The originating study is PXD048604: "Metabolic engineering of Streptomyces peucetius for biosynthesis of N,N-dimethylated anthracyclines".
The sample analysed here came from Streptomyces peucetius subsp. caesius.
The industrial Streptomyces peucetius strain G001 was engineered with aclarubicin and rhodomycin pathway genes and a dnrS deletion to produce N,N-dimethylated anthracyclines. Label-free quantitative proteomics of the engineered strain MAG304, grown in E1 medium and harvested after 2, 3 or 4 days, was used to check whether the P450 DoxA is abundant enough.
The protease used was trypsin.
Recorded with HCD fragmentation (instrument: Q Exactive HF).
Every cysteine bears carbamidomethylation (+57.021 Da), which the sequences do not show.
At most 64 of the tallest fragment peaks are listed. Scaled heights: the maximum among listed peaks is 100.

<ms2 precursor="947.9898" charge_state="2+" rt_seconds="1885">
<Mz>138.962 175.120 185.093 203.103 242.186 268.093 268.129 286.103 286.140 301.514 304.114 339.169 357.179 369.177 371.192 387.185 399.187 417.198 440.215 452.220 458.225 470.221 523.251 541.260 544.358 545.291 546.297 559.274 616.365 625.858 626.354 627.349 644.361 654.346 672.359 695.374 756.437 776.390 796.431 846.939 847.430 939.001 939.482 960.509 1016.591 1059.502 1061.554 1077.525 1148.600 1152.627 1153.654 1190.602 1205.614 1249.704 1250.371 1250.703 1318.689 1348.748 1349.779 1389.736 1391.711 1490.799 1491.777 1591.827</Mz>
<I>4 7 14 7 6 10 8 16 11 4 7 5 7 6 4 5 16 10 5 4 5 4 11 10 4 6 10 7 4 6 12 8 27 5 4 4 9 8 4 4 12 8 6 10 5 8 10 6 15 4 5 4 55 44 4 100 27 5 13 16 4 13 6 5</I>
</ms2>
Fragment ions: 1205.614 [y11]; 1318.689 [y12]; 1389.736 [y13]; 1148.600 [y10]; 185.093 [b2-H2O]; 1490.799 [y14]; 847.430 [y7]; 286.140 [b3-H2O]; 960.509 [y8]; 546.297 [y4]; 1061.554 [y9]; 776.390 [y6]; 939.001 [precursor-H2O^2]; 203.103 [b2]; 559.274 [b6-H2O]; 939.482 [precursor-NH3^2]; 387.185 [b4-H2O]; 1591.827 [y15]; 846.939 [y16^2]; 695.374 [y13^2]; 796.431 [y15^2]; 672.359 [b7-H2O]
Best hit: TTTTTALGSTLATERQDK (prob. 99%)
Modifications: none; Molecular formula: C77H135N23O32; Precursor mass error: +0.4 ppm; Explained intensity: 37%; Bond coverage: 12 of 17; Taxon: Streptomyces peucetius; Precursor neutral mass: 1893.965 Da
Likely interfering peptide: DTSLKVPHGETGKVIGVR, charge 2, m/z 947.03; its peaks: 175.120 [y1]; 304.114 [b3]; 417.198 [b4]; 545.291 [b5]; 644.361 [b6]; 1249.704 [y12]